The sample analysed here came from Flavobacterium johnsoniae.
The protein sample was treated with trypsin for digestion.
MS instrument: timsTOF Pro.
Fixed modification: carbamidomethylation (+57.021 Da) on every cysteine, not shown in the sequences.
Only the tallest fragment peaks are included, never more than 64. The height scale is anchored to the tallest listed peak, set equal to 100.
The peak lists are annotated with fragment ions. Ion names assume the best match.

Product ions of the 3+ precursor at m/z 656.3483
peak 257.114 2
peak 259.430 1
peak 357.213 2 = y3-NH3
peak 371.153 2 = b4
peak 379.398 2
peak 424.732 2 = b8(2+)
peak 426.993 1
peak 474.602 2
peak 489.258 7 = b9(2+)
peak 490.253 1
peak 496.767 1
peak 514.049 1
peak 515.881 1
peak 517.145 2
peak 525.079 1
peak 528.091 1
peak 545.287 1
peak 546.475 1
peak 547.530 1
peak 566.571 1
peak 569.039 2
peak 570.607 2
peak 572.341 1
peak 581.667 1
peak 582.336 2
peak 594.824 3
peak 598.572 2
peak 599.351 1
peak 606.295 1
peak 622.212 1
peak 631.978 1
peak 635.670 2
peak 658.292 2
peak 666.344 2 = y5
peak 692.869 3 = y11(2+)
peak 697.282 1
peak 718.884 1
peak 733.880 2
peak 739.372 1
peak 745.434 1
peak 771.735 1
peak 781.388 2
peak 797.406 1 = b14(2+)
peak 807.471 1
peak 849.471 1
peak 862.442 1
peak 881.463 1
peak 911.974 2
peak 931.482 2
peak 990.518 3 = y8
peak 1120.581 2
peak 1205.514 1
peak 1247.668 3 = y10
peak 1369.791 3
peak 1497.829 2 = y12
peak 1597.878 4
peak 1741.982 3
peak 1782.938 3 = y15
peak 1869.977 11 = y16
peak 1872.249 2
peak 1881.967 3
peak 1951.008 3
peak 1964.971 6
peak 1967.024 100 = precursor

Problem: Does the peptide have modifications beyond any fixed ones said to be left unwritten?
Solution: No, nothing to report.

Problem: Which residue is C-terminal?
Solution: That is lysine (K).

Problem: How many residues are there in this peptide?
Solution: Length: 17 residues.

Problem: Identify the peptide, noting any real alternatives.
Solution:
#1 PSDAVLHKEPLNYENIK, probability 0.99

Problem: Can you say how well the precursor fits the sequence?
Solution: Theoretical m/z = 656.3459, thus error = +3.6 ppm.

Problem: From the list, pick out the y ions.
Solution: y5, y8, y10, y11, y12, y15 and y16.